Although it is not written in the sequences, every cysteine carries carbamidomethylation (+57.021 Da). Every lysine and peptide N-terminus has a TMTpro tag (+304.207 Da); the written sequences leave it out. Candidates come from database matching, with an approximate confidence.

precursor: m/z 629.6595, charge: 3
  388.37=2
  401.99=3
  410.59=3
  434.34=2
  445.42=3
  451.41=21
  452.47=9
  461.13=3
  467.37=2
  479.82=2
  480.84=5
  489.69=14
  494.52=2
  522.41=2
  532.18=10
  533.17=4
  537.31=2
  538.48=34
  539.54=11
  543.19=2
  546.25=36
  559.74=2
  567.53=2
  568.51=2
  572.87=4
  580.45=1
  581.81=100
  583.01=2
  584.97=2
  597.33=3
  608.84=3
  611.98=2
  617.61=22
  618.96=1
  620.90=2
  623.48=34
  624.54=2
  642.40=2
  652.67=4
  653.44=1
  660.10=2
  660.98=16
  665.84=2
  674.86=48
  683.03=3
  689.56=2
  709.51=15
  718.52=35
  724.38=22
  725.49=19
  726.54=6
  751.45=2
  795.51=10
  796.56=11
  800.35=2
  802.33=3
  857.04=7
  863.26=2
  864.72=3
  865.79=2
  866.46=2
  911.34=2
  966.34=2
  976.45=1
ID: VEVGLSSCQGDYIR
Match probability: 0.90
Close rivals: none found
Molecular formula: C74[13C]7H132N20[15N]2O27S | Intensity explained: 13% | Bonds covered: 3 of 13 | Neutral mass: 1885.957 Da
Identified fragments: 451.41 y3 +YIR, 623.48 y5 +GD, 857.04 b13++, 434.34 y3-NH3, 452.47 y3 13C, 624.54 y5 13C

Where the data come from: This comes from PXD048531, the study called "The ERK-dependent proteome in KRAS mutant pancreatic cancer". The sample derives from Homo sapiens. Experimental condition: material: cultured cells; health: pancreatic ductal adenocarcinoma (KRAS mutant); extract: total peptides (global proteome); multiplexed conditions: SCH772984 1 uM vs vehicle (DMSO), 1 h and 24 h; fraction: 16. Protease: trypsin. Fragmentation was carried out by CID, with Orbitrap Fusion Lumos as the instrument. Fragments were measured at unit resolution, so match them within 0.5 m/z.